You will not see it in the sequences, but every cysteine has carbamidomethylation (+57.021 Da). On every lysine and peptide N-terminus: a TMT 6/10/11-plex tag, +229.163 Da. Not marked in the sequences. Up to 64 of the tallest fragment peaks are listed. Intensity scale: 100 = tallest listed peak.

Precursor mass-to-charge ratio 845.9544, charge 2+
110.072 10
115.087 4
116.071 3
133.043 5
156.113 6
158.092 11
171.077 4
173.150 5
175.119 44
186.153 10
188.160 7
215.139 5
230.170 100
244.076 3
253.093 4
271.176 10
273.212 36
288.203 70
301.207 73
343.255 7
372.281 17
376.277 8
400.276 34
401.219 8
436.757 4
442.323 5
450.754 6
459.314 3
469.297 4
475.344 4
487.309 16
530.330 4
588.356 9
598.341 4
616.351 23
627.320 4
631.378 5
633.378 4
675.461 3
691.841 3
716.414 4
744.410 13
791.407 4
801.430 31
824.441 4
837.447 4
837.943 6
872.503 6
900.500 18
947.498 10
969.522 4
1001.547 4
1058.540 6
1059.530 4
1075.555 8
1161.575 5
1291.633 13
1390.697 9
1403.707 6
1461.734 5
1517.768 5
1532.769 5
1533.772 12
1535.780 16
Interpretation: AVSEQGVCTLEIR
Confidence: 0.99
Modifications: only the fixed ones
Calculated mass: 1689.8923 Da
Error: +1.2 ppm
Backbone bonds with an ion: 11 of 12
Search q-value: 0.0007
Protein: Myosin-binding protein H (Mybph, P70402)
Residues: 436-448
Protein's organism: Mus musculus
Measured neutral mass: 1689.894 Da
Peak identities:
133.04,immonium C(cam)
158.09,y1-17
175.12,y1
215.14,TL internal
230.17,intact tag
271.18,y2-17
273.21,a1
288.20,y2
301.21,b1
372.28,a2
400.28,b2
459.31,a3
469.30,b3-18
487.31,b3
530.33,y4
588.36,a4
598.34,b4-18
616.35,b4
631.38,y5
716.41,a5
744.41,b5
791.41,y6
801.43,b6
837.45,precursor-17^2+
837.94,precursor-17^2+ isotope
872.50,a7
900.50,b7
947.50,y8
1058.54,y9-17
1075.56,y9
1161.58,b9
1291.63,y11
1390.70,y12
1403.71,b11

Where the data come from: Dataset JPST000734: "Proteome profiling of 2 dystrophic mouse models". Source species: Mus musculus. The sample: strain: C57BL/6 background; material: tibialis anterior muscle; health: mixed: healthy and Duchenne muscular dystrophy models; time: 80 weeks of age; multiplexed genotypes: wild type, mdx, mdx52 (3 mice each); fraction: IEF fraction 47. Proteins were cut into peptides with trypsin. Fragmentation by HCD; spectra measured on Q Exactive.